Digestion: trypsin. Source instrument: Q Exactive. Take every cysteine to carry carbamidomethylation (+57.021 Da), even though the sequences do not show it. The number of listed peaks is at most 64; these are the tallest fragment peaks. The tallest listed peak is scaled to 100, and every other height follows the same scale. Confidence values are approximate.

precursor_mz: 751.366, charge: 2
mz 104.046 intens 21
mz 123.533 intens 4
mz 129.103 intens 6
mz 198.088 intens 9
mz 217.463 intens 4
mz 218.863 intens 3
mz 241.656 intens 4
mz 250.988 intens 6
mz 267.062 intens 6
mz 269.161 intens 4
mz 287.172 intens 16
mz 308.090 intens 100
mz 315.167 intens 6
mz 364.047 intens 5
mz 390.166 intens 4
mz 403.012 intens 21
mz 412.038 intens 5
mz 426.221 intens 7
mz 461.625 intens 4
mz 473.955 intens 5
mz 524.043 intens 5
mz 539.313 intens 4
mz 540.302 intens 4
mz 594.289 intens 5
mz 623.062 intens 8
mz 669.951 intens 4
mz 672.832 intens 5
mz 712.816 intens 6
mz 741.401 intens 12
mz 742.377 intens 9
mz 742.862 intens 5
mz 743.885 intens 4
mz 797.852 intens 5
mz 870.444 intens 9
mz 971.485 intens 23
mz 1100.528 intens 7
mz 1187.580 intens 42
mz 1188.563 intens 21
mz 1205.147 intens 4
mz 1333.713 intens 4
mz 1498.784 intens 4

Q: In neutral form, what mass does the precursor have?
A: 1500.717 Da, calculated as (m/z − 1.00728) × 2.

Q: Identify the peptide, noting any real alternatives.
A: GTGVSETETTLHNR, probability 99%

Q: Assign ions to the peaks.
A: y3 = 426.221; y4 = 539.313; y6 = 741.401; y7 = 870.444; y8 = 971.485; y9 = 1100.528; y10 = 1187.580; y10^2+ = 594.289; b4 = 315.167; b3-H2O = 198.088; a4 = 287.172; parent-NH3^2+ = 742.862